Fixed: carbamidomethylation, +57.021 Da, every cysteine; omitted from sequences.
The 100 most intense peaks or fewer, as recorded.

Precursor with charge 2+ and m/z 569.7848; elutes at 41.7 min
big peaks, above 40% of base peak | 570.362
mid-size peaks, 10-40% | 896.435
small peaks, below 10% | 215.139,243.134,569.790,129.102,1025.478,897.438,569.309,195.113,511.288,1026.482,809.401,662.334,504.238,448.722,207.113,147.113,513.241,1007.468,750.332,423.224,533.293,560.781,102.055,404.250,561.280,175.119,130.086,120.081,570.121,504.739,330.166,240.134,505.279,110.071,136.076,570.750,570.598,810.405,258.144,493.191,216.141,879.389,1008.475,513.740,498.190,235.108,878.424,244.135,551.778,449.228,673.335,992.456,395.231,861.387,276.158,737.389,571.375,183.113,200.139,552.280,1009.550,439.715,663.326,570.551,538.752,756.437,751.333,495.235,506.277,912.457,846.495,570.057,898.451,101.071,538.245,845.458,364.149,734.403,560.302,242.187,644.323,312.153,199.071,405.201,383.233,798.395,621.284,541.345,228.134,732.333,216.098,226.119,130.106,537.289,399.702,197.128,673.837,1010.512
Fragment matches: y1 +K at 147.113, y2 +E at 276.158, y3 +K at 404.250, y4 +E at 533.293, y5 +E at 662.334, y6 +F at 809.401, y6(2+) at 405.201, y7 +S at 896.435, y7(2+) at 448.722, y8 +E at 1025.478, y8(2+) at 513.241, b2 +IE at 243.134, b3 +S at 330.166, b8 at 992.456, y1-18 at 129.102, y1-17 at 130.086, y2-18 at 258.144, y5-18 at 644.323, y7-18 at 878.424, y7-18(2+) at 439.715, y8-18 at 1007.468, y8-18(2+) at 504.238, b3-18 at 312.153, a2 at 215.139, precursor-18(2+) at 560.781, int. SF-28 at 207.113, int. SF at 235.108, int. ESF at 364.149, int. ESFE at 493.191, imm(E) at 102.055, imm(F) at 120.081, y1-18+i at 130.106, a2+i at 216.141, b2+i at 244.135, y7(2+)+i at 449.228, y8-18(2+)+i at 504.739, y8(2+)+i at 513.740, precursor-18(2+)+i at 561.280, y6+i at 810.405, y7+i at 897.438, y8-18+i at 1008.475, y8+i at 1026.482
ID: IESFEEKEK (confident, 99%)
Monoisotopic mass: 1137.5554 Da
Matched intensity: 32%
Bond coverage: 8 of 8
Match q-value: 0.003
From protein: CTP synthase (pyrG, A0A6N2SFB1)
Position in protein: 532-540
Stretches of unproven order: none

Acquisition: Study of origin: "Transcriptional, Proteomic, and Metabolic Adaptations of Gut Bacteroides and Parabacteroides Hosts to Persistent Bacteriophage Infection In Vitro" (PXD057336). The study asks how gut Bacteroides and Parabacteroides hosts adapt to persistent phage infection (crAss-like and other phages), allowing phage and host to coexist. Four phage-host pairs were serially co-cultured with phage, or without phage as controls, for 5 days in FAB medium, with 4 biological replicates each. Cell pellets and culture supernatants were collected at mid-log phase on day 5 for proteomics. The proteins underwent trypsin digestion. Acquisition: HCD on Orbitrap Exploris 480.